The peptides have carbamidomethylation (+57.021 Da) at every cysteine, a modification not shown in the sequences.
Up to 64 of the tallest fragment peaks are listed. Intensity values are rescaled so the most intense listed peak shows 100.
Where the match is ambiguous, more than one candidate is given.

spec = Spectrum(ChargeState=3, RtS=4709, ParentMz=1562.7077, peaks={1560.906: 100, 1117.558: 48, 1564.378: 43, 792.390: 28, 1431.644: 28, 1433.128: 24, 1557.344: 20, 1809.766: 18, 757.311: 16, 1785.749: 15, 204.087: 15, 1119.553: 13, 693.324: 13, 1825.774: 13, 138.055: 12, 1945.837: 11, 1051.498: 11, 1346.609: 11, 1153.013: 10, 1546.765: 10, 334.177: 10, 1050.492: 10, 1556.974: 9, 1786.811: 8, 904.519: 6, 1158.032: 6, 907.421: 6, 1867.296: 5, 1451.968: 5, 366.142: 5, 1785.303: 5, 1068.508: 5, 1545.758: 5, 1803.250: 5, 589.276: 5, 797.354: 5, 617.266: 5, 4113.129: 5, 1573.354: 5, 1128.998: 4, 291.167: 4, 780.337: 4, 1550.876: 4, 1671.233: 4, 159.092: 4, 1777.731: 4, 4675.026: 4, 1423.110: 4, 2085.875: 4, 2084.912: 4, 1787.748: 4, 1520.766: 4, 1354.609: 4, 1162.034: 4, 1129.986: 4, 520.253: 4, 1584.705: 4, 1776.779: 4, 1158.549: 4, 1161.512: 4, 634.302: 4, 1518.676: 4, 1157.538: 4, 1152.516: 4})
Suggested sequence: GYIWNYGTLPQTWEDPHEKDKSTNCFGDNDPIDVCEIGSK (confidence 0.90)
PTMs: only the fixed ones; Molecular formula: C205H297N53O70S2; Mass error: +5.6 ppm; Share of listed intensity explained: 40%; Bonds covered: 15 of 39; Organism: Homo sapiens; Precursor neutral mass: 4685.101 Da
Annotation:
immonium W: 159.092
y3: 291.167
b3: 334.177
b4: 520.253
b5-NH3: 617.266
b5: 634.302
y6: 693.324
internal PQTWED: 757.311
b6-NH3: 780.337
y7: 792.390
b6: 797.354
y8: 907.421
b9-H2O: 1050.492
b9-NH3: 1051.498
b9: 1068.508
y10: 1117.558
b19++: 1158.549
y12: 1346.609
y25-NH3++: 1423.110
y25++: 1431.644
y14: 1518.676
b26++: 1584.705
b30-NH3++: 1776.779
b30++: 1785.303
y31++: 1809.766
y16: 1825.774

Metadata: Sample source (organism): Homo sapiens. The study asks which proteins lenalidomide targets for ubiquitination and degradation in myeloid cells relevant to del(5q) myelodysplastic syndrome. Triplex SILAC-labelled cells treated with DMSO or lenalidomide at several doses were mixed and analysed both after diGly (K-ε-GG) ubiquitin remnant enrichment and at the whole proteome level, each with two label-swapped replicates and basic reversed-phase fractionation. The sample: extract: whole proteome; method: triplex SILAC (light/medium/heavy), basic reversed-phase fractionation, Q Exactive; silac mix: light DMSO, medium lenalidomide 1 uM, heavy lenalidomide 10 uM; fraction: 11. Digestion was done with trypsin. The peptide ions were fragmented by HCD.